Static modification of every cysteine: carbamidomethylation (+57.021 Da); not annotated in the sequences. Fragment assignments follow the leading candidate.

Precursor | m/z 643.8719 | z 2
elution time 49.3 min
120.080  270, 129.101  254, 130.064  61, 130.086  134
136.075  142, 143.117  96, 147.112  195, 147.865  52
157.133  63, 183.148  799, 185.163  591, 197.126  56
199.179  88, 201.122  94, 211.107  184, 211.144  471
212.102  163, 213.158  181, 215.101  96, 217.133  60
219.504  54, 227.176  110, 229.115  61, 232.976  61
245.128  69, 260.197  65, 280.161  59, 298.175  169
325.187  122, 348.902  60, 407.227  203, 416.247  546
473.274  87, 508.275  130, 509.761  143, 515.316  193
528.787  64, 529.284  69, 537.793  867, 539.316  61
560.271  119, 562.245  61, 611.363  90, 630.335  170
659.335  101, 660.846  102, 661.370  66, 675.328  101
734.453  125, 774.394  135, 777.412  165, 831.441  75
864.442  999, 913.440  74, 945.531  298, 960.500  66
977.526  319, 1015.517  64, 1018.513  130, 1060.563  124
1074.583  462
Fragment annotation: 147.11 = y1 +K, 416.25 = y4 +PTA, 515.32 = y5 +V, 777.41 = y7 +FD, 864.44 = y8 +S, 977.53 = y9 +L, 1074.58 = y10 +P, 537.79 = y10^2, 213.16 = b2 +IV, 129.10 = y1-H2O, 130.09 = y1-NH3, 201.12 = y2-NH3, 960.50 = y9-NH3, 528.79 = y10-H2O^2, 529.28 = y10-NH3^2, 185.16 = a2, 183.15 = int. PL-CO, 197.13 = int. VP, 211.14 = int. PL, 215.10 = int. DV, 298.18 = int. PLS, 560.27 = int. PLSFD, 659.34 = int. PLSFDV, 120.08 = imm F
Suggested sequence: IVPLSFDVPTAK
Conf.: 99%
Other contenders: none in contention
Mods: none
Calculated monoisotopic mass: 1285.7282 Da
Precursor mass error: +0.8 ppm
Matched intensity: 66%
Cleavages seen: 7 of 11
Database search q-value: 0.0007
Protein's organism: Caenorhabditis elegans
Neutral mass: 1285.729 Da
Order taken from the database: I1-V2, F6-D7, P9-A11

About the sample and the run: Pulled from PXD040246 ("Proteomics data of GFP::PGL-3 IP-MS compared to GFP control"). Material from Caenorhabditis elegans was analysed. Digest: trypsin. Spectra from Orbitrap Exploris 480, fragmentation method HCD.